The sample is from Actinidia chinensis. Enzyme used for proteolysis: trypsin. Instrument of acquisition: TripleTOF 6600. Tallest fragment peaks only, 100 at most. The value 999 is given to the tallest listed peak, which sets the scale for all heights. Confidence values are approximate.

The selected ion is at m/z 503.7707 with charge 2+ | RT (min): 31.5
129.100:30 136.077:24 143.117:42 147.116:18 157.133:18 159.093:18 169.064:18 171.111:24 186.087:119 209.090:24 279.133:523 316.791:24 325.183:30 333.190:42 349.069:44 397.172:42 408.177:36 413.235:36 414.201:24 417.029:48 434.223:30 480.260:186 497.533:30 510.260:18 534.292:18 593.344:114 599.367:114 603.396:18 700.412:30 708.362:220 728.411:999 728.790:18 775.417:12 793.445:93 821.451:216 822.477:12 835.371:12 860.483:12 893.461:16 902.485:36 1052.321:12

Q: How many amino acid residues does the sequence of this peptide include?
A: 9 amino acid residues.

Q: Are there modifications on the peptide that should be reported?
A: No, nothing to report.

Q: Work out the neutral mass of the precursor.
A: Neutral mass: 1005.527 Da; formula: (m/z − 1.00728) × 2.

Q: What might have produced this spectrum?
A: ANLDIFTGR
Est. probability: 99%
Lower-ranked matches: -

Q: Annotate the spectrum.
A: {"708.362": "y6", "821.451": "y7", "480.260": "y4", "186.087": "b2", "593.344": "y5", "333.190": "y3", "397.172": "b4-17", "414.201": "b4", "169.064": "b2-17", "510.260": "b5-17"}

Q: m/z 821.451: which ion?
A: Assignment for m/z 821.451: y7, i.e. the last 7 residues (LDIFTGR), charge 1+.